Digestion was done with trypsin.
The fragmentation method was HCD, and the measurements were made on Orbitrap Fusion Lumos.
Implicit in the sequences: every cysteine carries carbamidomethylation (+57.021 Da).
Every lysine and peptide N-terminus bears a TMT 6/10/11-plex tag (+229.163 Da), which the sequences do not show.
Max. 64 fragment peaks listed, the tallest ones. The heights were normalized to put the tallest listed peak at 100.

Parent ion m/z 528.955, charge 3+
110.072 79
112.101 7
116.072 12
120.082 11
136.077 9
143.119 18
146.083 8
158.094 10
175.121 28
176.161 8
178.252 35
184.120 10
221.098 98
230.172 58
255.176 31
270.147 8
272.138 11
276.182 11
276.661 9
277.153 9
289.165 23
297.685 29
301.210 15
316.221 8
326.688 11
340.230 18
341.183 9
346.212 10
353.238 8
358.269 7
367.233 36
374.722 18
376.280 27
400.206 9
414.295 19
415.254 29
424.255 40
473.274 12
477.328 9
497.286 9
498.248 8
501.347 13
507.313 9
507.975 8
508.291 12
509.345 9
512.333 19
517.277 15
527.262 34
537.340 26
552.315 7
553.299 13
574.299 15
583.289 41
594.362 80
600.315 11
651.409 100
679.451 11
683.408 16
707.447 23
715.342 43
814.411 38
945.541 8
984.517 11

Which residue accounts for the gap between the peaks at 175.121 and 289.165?
The two peaks differ by 114.044; this matches asparagine (N), residue mass 114.043.

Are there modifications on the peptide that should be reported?
Yes, the peptide bears oxidation on M8.

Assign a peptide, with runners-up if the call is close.
HGIGIVDM(ox)VENR
Probability correct: 0.99

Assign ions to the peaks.
imm H	110.072
y1-NH3	158.094
y1	175.121
b1++	184.120
whole tag	230.172
y2-NH3	272.138
y2	289.165
b4++	297.685
b1	367.233
b2	424.255
a3	509.345
y4	517.277
b3	537.340
b4	594.362
y5-CH4SO	600.315
a5	679.451
b5	707.447
y6-CH4SO	715.342
y7-CH4SO	814.411
y9-CH4SO	984.517

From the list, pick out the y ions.
y1, y2 and y4.

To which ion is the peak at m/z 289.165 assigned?
The ion observed at m/z 289.165 is y2. It represents the last 2 residues (NR), charge 1+.

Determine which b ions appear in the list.
b1, b2, b3, b4 and b5.